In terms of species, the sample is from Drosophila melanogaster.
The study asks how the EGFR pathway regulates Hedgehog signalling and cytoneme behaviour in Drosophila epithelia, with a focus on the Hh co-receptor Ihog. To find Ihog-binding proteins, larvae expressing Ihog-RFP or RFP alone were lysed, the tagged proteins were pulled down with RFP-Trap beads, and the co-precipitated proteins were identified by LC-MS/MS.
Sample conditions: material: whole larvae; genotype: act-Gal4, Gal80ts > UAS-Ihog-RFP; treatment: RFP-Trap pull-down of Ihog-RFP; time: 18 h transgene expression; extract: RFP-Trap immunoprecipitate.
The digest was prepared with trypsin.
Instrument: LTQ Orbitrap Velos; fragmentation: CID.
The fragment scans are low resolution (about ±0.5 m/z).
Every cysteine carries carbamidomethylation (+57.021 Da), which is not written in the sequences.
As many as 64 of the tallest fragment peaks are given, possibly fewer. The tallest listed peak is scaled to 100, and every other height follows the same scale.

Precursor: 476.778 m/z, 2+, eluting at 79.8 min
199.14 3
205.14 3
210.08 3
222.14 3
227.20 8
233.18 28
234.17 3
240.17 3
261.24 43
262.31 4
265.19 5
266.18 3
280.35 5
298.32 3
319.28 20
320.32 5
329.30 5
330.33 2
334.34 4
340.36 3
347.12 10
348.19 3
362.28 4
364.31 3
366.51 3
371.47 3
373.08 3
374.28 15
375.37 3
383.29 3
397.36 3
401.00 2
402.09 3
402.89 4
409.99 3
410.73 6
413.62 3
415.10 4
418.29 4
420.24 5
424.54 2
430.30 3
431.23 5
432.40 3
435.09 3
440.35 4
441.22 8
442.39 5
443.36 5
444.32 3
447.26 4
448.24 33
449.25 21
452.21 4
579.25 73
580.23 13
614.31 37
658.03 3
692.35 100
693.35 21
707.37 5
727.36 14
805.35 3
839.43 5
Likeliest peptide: LFLPYATK, likely
Precursor neutral mass: 951.541 Da
Assigned peaks:
  692.35 y(6)
  579.25 y(5)
  261.24 b(2)
  233.18 a(2)
  693.35 y(6)+i
  319.28 y(3)
  374.28 b(3)
  580.23 y(5)+i
  347.12 y(6)(2+)
  839.43 y(7)
  375.37 b(3)+i